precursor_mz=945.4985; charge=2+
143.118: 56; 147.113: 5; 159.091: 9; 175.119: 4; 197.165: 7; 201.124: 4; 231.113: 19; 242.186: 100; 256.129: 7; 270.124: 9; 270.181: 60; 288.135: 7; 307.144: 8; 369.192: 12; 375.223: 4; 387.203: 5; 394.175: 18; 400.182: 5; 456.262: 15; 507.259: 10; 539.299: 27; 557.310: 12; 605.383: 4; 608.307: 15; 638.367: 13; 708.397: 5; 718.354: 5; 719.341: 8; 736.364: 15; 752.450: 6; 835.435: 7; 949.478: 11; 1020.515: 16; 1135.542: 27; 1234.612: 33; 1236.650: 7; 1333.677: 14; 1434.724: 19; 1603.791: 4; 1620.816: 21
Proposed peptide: [+57.0215]-LVWTVVDANVQTLSC[+57.0215]K [likely, 70%]
Measured neutral mass: 1888.982 Da
Assignments: 147.113 [y1 +K] | 307.144 [y2 +C[+57.0215]] | 394.175 [y3 +S] | 507.259 [y4 +L] | 608.307 [y5 +T] | 736.364 [y6 +Q] | 835.435 [y7 +V] | 949.478 [y8 +N] | 1020.515 [y9 +A] | 1135.542 [y10 +D] | 1234.612 [y11 +V] | 1333.677 [y12 +V] | 1434.724 [y13 +T] | 1620.816 [y14 +W] | 270.181 [b2 +[+57.0215]-LV] | 456.262 [b3 +W] | 557.310 [b4 +T] | 718.354 [y6-H2O] | 719.341 [y6-NH3] | 1603.791 [y14-NH3] | 539.299 [b4-H2O] | 638.367 [b5-H2O] | 143.118 [a1] | 242.186 [a2] | 201.124 [internal-TV] | 270.124 [internal-WT-H2O] | 288.135 [internal-WT] | 369.192 [internal-VWT-H2O] | 387.203 [internal-VWT] | 400.182 [internal-VDAN] | 159.091 [imm(W)]

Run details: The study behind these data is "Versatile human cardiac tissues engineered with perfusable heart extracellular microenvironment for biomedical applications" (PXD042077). Source species: Sus scrofa domesticus. Conditions of this sample: material: decellularized heart extracellular matrix hydrogel. Protein digestion was performed with trypsin. The mass spectrometer used was Q Exactive HF, with HCD as the fragmentation method.